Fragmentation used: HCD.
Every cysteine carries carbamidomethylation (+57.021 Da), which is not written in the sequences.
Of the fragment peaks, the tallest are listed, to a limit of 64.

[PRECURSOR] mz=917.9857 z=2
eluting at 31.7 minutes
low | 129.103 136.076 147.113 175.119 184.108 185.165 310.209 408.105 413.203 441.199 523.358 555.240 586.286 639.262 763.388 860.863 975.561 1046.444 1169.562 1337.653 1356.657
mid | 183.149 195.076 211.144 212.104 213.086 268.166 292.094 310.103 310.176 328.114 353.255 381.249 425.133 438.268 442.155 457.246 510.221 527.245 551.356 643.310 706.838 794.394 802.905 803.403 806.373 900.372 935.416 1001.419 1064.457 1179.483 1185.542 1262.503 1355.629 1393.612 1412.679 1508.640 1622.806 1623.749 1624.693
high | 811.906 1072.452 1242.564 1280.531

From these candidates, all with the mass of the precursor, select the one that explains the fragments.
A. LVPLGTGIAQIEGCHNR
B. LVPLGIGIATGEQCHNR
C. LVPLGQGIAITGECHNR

Option: B; peptide: LVPLGIGIATGEQCHNR. Ion types: b and y; matched: 8 for A, 13 for B and 8 for C.

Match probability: 99%
Fragment matches:
y1+ +R: 175.119
y7+: 900.372
y8+ +T: 1001.419
y9+ +A: 1072.452
y10+ +I: 1185.542
y11+ +G: 1242.564
y12+ +I: 1355.629
y13+ +G: 1412.679
y13++: 706.838
y14++ +L: 763.388
y15+ +P: 1622.806
y15++: 811.906
b3+ +LVP: 310.209
y12-H2O+: 1337.653
y15-H2O++: 802.905
y15-NH3++: 803.403
a2+: 185.165
int(PL-CO): 183.149
int(PL): 211.144
int(PLG): 268.166
int(PLGI): 381.249
int(PLGIG): 438.268
int(PLGIGI): 551.356